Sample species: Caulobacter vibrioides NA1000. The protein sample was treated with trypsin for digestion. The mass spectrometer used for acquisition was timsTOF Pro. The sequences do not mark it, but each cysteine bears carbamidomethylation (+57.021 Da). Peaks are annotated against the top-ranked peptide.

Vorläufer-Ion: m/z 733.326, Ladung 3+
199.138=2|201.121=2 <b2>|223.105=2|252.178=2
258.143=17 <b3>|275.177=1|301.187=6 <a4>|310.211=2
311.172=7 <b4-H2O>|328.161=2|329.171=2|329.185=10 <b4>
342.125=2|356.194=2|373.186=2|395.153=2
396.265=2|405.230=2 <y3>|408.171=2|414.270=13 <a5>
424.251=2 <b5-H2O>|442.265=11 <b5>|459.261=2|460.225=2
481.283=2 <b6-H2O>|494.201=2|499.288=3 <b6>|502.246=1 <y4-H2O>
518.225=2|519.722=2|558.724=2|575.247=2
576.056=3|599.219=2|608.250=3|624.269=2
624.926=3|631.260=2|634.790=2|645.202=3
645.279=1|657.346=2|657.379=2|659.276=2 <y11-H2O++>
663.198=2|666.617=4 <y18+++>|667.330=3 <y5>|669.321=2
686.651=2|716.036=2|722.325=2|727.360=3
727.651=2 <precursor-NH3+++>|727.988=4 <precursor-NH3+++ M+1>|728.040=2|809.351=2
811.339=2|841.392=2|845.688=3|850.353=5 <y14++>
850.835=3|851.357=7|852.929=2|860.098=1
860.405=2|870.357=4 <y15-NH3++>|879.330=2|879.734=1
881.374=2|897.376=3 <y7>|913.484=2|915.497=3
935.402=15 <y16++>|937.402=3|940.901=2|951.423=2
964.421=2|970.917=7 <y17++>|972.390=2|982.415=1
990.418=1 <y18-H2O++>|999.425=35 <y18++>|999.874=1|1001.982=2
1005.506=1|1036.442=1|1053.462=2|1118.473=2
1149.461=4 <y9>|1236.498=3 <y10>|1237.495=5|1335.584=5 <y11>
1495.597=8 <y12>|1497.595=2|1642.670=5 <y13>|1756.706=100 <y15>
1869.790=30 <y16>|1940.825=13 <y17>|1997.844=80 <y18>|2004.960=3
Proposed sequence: SLGAIGGFCVSDHDDFDVMR
Certainty: very strong, 99%
Runners-up: none
PTMs: only the fixed ones | Elemental formula: C93H140N26O32S2 | Theoretical neutral mass: 2196.9568 Da | Share of listed intensity explained: 75% | Cleavages seen: 13 of 19 | Taxon: Caulobacter vibrioides | Neutral mass: 2196.956 Da | Stretches of unproven order: S1-L2, D12-H13, F16-D17, V18-R20